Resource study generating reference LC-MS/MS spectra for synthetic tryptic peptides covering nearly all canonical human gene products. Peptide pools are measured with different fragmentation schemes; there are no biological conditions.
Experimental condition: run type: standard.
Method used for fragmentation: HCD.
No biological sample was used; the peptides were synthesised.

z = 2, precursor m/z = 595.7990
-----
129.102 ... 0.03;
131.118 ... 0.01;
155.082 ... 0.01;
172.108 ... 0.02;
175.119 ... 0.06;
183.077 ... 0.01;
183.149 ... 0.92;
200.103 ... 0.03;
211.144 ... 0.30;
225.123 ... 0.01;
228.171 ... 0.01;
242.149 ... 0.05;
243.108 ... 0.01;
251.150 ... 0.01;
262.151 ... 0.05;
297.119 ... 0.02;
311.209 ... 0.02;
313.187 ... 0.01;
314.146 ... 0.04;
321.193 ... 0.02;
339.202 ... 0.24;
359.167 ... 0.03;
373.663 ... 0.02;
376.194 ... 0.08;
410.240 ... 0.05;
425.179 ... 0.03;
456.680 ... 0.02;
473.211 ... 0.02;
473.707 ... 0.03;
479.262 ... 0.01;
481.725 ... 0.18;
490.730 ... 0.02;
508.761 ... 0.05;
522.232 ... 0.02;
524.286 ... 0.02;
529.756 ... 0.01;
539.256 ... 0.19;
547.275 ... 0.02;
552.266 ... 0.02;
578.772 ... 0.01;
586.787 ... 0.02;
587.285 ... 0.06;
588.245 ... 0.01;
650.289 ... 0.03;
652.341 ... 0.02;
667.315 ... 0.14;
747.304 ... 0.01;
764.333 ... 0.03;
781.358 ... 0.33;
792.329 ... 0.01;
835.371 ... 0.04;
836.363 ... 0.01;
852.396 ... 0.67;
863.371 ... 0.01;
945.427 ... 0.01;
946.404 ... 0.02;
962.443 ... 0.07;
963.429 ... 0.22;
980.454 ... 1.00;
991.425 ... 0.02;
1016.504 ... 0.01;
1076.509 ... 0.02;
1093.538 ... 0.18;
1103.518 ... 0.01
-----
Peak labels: 172.108 -> int(QA-28), 175.119 -> y1, 183.149 -> a2, 200.103 -> int(QA), 211.144 -> b2, 242.149 -> int(IQ), 243.108 -> int(NQ), 262.151 -> y2, 311.209 -> a3, 313.187 -> int(IQA), 314.146 -> int(QAN), 321.193 -> b3-18, 339.202 -> b3, 359.167 -> y3-17, 376.194 -> y3, 410.240 -> b4, 481.725 -> y8-18^2+, 490.730 -> y8^2+, 522.232 -> y4-17, 524.286 -> b5, 539.256 -> y4, 547.275 -> y9^2+, 587.285 -> parent-17^2+, 650.289 -> y5-17, 652.341 -> b6, 667.315 -> y5, 764.333 -> y6-17, 781.358 -> y6, 835.371 -> y7-17, 852.396 -> y7, 962.443 -> y8-18, 963.429 -> y8-17, 980.454 -> y8, 1076.509 -> y9-17, 1093.538 -> y9
Best hit: PIQANQYNSR
Reliability: very high
Also possible: none
Theoretical neutral mass: 1189.5840 Da
Precursor mass error: -0.5 ppm
Intensity explained: 91%
Cleavages seen: 9 of 9
Residues the ladder does not order: none